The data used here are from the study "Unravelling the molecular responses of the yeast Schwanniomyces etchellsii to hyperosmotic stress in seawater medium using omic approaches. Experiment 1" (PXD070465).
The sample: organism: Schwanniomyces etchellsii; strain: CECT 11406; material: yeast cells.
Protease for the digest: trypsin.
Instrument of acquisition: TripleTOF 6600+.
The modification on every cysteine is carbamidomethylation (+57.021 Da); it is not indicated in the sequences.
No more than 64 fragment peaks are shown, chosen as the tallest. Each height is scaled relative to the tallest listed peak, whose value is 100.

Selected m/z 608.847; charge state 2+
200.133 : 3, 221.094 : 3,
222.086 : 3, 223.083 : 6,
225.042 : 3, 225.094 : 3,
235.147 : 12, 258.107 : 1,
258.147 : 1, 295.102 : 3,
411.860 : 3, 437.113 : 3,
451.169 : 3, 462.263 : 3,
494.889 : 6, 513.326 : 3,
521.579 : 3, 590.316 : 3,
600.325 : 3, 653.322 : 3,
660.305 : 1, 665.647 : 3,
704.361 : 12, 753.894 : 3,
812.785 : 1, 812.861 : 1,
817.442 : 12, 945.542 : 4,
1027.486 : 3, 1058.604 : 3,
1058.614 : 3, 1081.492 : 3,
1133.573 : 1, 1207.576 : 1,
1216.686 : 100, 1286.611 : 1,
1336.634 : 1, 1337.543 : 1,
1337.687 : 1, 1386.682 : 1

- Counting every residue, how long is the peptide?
  11 amino acid residues.

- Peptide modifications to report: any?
  No modifications to list.

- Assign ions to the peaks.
  462.263 [y4] | 590.316 [y5 +Q] | 704.361 [y6 +N] | 817.442 [y7 +I] | 945.542 [y8 +K] | 1058.614 [y9 +L] | 258.147 [y2-H2O]

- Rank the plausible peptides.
  ASLKINQVSEK (firm, 99%)

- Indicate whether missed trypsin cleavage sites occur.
  The peptide has 1, after K4.